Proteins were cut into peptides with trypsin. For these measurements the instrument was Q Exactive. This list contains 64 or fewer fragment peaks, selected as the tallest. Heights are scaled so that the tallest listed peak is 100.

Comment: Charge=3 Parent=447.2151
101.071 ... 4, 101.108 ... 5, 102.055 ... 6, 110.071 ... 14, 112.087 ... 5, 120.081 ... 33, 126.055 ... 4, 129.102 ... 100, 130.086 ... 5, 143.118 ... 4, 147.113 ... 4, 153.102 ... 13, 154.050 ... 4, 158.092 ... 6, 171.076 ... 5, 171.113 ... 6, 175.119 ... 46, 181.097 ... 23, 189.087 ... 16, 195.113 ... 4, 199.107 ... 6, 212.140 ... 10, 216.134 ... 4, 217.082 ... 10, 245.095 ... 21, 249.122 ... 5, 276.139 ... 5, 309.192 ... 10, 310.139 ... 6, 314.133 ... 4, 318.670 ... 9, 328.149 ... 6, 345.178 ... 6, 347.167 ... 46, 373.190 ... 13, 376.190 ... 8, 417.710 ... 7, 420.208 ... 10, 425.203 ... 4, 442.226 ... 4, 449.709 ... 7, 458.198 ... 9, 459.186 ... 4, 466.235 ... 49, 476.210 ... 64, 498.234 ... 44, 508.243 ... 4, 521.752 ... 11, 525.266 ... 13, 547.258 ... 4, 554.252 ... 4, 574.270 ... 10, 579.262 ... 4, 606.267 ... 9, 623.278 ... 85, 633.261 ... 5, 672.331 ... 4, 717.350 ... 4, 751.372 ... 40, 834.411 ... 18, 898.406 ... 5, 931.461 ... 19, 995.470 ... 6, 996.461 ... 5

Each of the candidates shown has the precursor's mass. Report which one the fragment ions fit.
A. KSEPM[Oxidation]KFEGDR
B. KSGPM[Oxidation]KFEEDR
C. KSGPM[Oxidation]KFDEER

A, namely KSEPM[Oxidation]KFEGDR. For the b and y ions, the match counts are 13 for A, 3 for B and 3 for C.

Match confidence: very strong, 99%
Fragment matches: 101.108 (a1), 102.055 (E immonium), 112.087 (R-NH3 immonium), 120.081 (F immonium), 158.092 (y1-NH3), 175.119 (y1), 189.087 (internal SE-CO), 199.107 (b2-NH3), 216.134 (b2), 217.082 (internal SE), 245.095 (internal PM[Oxidation]), 276.139 (internal M[Oxidation]K), 314.133 (internal SEP), 328.149 (b3-NH3), 345.178 (b3), 347.167 (y3), 373.190 (internal PM[Oxidation]K), 376.190 (y6++), 417.710 (y7-CH4SO++), 425.203 (b4-NH3), 442.226 (b4), 449.709 (y7++), 458.198 (y4-H2O), 459.186 (y4-NH3), 466.235 (y8-CH4SO++), 476.210 (y4), 498.234 (y8++), 525.266 (b5-CH4SO), 574.270 (y10-CH4SO++), 606.267 (y10++), 623.278 (y5), 751.372 (y6), 834.411 (y7-CH4SO), 898.406 (y7), 931.461 (y8-CH4SO)